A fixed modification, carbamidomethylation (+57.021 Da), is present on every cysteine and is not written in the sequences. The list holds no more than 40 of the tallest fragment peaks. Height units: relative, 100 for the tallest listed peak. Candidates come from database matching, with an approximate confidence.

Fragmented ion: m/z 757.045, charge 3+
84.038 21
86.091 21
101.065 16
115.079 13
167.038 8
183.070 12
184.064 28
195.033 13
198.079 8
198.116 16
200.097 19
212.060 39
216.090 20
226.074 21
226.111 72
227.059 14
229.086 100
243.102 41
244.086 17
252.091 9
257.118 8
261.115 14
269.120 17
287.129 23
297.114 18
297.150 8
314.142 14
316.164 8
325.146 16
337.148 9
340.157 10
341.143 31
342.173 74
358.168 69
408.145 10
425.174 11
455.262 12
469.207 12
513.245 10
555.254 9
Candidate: NNILSQASQAMLAQANQQPQN - 60%
Neutral mass: 2268.113 Da
Peak annotations:
84.038 21 n/a
86.091 21 n/a
101.065 16 n/a
115.079 13 n/a
167.038 8 n/a
183.070 12 n/a
184.064 28 n/a
195.033 13 n/a
198.079 8 n/a
198.116 16 n/a
200.097 19 n/a
212.060 39 n/a
216.090 20 n/a
226.074 21 n/a
226.111 72 n/a
227.059 14 n/a
229.086 100 n/a
243.102 41 n/a
244.086 17 n/a
252.091 9 n/a
257.118 8 n/a
261.115 14 y2
269.120 17 n/a
287.129 23 n/a
297.114 18 n/a
297.150 8 n/a
314.142 14 n/a
316.164 8 n/a
325.146 16 b3-NH3
337.148 9 n/a
340.157 10 n/a
341.143 31 y3-NH3
342.173 74 b3
358.168 69 y3
408.145 10 n/a
425.174 11 n/a
455.262 12 b4
469.207 12 y4-NH3
513.245 10 n/a
555.254 9 n/a

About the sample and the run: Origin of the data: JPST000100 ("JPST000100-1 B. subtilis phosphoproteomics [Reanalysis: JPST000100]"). Biological source: Bacillus subtilis. Conditions of this sample: extract: phosphopeptide enrichment. For digestion, trypsin was used. Mass spectrometer: TripleTOF 5600.